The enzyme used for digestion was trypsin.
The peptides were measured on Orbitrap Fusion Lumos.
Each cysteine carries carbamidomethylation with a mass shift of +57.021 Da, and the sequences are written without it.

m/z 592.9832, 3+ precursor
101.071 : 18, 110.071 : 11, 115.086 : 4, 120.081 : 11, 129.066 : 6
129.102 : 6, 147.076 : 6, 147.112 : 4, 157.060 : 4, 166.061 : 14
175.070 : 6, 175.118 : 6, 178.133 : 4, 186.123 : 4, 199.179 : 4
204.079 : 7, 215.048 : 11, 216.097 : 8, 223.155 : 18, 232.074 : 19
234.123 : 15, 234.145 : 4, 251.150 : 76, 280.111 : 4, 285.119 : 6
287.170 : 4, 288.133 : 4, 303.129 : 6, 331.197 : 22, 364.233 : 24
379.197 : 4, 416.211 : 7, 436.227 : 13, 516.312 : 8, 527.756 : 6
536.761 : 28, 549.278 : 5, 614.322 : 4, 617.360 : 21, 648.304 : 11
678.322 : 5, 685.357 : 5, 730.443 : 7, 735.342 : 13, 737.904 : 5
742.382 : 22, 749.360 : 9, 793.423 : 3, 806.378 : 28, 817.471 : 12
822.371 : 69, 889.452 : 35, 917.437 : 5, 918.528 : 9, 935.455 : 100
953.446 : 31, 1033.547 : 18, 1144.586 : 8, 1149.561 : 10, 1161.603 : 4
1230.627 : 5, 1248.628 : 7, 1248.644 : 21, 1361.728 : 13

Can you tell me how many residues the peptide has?
17 residues.

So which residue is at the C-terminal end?
The residue is lysine (K).

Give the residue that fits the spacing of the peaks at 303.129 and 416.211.
The gap equals 113.082 and corresponds to leucine or isoleucine (L/I), which has a residue mass of 113.084.

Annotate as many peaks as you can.
| m/z | ion |
|---|---|
| 147.112 | y1 +K |
| 234.145 | y2 +S |
| 331.197 | y3 +P |
| 516.312 | y5 +GK |
| 617.360 | y6 +T |
| 730.443 | y7 +L |
| 817.471 | y8 +S |
| 918.528 | y9 +T |
| 1033.547 | y10 +D |
| 1161.603 | y11 +Q |
| 1248.644 | y12 +S |
| 1361.728 | y13 +L |
| 737.904 | y14++ +L |
| 175.070 | b2 +SS |
| 303.129 | b3 +Q |
| 416.211 | b4 +L |
| 129.102 | y1-H2O |
| 1144.586 | y11-NH3 |
| 1230.627 | y12-H2O |
| 793.423 | y15-NH3++ |
| 157.060 | b2-H2O |
| 285.119 | b3-H2O |
| 147.076 | a2 |
| 287.170 | internal TGK |
| 101.071 | immonium Q |

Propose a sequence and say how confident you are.
SSQLLSQDTSLTGKPSK
Confidence: 0.99